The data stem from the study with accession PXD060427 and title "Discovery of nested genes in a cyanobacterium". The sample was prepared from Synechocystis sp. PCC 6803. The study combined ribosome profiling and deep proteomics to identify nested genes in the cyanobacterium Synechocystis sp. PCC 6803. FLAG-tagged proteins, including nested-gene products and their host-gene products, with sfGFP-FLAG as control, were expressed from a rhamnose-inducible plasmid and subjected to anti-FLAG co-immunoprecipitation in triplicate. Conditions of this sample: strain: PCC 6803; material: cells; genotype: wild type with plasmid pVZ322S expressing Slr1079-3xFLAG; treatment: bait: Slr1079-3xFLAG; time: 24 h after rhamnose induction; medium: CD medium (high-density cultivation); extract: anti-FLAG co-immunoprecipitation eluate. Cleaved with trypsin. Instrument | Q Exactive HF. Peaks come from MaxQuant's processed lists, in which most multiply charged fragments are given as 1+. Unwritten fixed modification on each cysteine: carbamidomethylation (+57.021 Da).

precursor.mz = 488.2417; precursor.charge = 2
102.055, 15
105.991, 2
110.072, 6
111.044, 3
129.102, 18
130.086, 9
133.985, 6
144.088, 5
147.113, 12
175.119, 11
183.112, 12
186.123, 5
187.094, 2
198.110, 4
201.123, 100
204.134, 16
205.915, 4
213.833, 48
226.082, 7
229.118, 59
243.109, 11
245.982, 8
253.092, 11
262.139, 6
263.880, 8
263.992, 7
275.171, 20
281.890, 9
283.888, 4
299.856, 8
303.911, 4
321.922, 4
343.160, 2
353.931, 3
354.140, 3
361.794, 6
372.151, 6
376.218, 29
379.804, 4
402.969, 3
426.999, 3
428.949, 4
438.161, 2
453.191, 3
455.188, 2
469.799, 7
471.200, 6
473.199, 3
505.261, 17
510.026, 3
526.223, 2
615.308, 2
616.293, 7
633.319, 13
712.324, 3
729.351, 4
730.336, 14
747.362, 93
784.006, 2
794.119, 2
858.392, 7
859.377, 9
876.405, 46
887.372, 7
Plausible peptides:
1. VENQETAGK (0.99)
Elemental formula: C39H66N12O17
Precursor mass error: +2.0 ppm
Matched intensity: 68%
Backbone bonds with an ion: 8 of 8
Source protein: NAD(P)H-quinone oxidoreductase subunit M (ndhM, P74338)
Protein positions: 108-116
Taxon: Synechocystis sp.
Ions assigned: y1 (147.113); y2 (204.134); y3 (275.171); y4 (376.218); y5 (505.261); y6 (633.319); y7 (747.362); y8 (876.405); b2 (229.118); b3 (343.160); y1-H2O (129.102); y1-NH3 (130.086); y2-H2O (186.123); y6-H2O (615.308); y6-NH3 (616.293); y7-H2O (729.351); y7-NH3 (730.336); y8-H2O (858.392); y8-NH3 (859.377); a2 (201.123); internal NQ (243.109); internal ENQ-H2O (354.140); internal ENQ (372.151); internal NQET (473.199); Imm-E (102.055)